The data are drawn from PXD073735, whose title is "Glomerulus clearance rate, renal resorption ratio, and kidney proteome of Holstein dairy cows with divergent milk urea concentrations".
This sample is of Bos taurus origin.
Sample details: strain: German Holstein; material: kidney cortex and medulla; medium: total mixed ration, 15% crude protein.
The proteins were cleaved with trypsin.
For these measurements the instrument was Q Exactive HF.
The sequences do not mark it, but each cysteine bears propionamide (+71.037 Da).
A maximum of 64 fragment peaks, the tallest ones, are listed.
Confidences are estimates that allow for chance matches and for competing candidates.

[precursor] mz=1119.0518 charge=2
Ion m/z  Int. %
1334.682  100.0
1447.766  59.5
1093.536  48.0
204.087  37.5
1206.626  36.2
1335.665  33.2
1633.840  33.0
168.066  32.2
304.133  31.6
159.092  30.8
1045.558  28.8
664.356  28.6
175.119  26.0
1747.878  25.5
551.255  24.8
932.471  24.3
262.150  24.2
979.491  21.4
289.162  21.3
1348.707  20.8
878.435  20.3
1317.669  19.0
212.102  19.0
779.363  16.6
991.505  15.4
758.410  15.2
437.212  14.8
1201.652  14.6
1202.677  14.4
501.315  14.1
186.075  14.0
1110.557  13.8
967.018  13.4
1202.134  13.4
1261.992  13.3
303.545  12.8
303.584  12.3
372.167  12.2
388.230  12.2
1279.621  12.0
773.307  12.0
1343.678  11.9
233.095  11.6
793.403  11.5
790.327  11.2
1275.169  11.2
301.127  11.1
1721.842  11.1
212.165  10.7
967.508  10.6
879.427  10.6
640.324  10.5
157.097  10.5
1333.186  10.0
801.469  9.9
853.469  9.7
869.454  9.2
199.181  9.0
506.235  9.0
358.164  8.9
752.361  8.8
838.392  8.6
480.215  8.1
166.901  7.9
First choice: TMAWNWIQLNWEYLVNR
ID confidence: secure
Modifications: none
Formula: C105H149N27O26S
Monoisotopic mass: 2236.0888 Da
Precursor mass error: +0.1 ppm
Explained intensity: 44%
Backbone bonds with an ion: 13 of 16
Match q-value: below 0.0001
Protein match: Glutamyl aminopeptidase (ENPEP, Q32LQ0)
Position in protein: 866-882
Stretches of unproven order: T1-M2, W11-Y13
Peak assignments:
175.119	y1 +R
289.162	y2 +N
388.230	y3 +V
501.315	y4 +L
979.491	y7 +WEY
1093.536	y8 +N
1206.626	y9 +L
1334.682	y10 +Q
1447.766	y11 +I
1633.840	y12 +W
1747.878	y13 +N
233.095	b2 +TM
304.133	b3 +A
790.327	b6 +WNW
1317.669	y10-NH3
773.307	b6-NH3
301.127	internal-WN
372.167	internal-AWN
159.092	immonium W